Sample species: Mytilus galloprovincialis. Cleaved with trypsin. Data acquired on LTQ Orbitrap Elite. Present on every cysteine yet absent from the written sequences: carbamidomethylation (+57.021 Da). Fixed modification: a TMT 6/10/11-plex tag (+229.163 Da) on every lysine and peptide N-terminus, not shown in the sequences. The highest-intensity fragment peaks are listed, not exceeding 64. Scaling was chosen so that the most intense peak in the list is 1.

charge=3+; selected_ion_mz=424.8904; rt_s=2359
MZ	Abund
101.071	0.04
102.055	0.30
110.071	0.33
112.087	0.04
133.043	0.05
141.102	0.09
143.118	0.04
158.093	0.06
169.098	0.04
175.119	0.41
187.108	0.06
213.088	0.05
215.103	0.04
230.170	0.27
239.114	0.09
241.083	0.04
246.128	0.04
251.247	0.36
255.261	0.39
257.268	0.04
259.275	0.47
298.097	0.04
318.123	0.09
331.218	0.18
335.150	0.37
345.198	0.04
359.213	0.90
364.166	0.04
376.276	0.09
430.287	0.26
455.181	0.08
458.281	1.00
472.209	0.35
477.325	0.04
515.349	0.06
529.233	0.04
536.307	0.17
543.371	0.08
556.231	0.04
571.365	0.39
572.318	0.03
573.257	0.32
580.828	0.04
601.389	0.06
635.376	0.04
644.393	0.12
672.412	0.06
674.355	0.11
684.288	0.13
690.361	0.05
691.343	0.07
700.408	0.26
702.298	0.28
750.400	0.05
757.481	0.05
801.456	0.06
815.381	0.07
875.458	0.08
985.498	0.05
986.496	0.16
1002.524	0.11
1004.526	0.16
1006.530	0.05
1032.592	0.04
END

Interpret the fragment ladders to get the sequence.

The precursor at m/z 424.8904, charge 3+, has a neutral mass of 1271.649 Da.

The y-ion series, read from the C-terminus, with a start of 19.018 (water plus a proton):
y1 175.119: +156.101 = R
y2 335.150: +160.031 = C(+57.02)
y3 472.209: +137.059 = H
y4 573.257: +101.048 = T
y5 702.298: +129.041 = E
y6 815.381: +113.083 = L/I
Gap between the last y ion and the whole peptide (MH+): 457.28 = perhaps D + L/I, or E + V, or M + P, after taking off the terminal +229.16 (order unknown)

b series, N-terminal end first, starting from the mass of a proton (1.007):
b1 359.213: +358.206 = E with the terminal +229.16
b2 458.281: +99.068 = V
b3 571.365: +113.084 = L/I
b4 700.408: +129.043 = E
b5 801.456: +101.048 = T
What is left from the last b ion to MH+ less water: 453.19 = an unread stretch

The peptide that matches is EVLETHCR, with a calculated mass of 1271.650 Da. The steps do not tell L from I, so the letters chosen there are not shown by the ladders.

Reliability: 0.99
Peak labels:
m/z 458.281: b2
m/z 359.213: b1
m/z 175.119: y1
m/z 571.365: b3
m/z 335.150: y2
m/z 472.209: y3
m/z 110.071: immonium H
m/z 573.257: y4
m/z 102.055: immonium E
m/z 702.298: y5
m/z 230.170: tag ion
m/z 700.408: b4
m/z 430.287: a2
m/z 331.218: a1
m/z 684.288: y5-18
m/z 318.123: y2-17
m/z 239.114: internal TH
m/z 455.181: y3-17
m/z 543.371: a3
m/z 815.381: y6
m/z 158.093: y1-17
m/z 672.412: a4
m/z 801.456: b5
m/z 133.043: immonium C(cam)
m/z 298.097: internal HC
m/z 556.231: y4-17
m/z 112.087: immonium R-17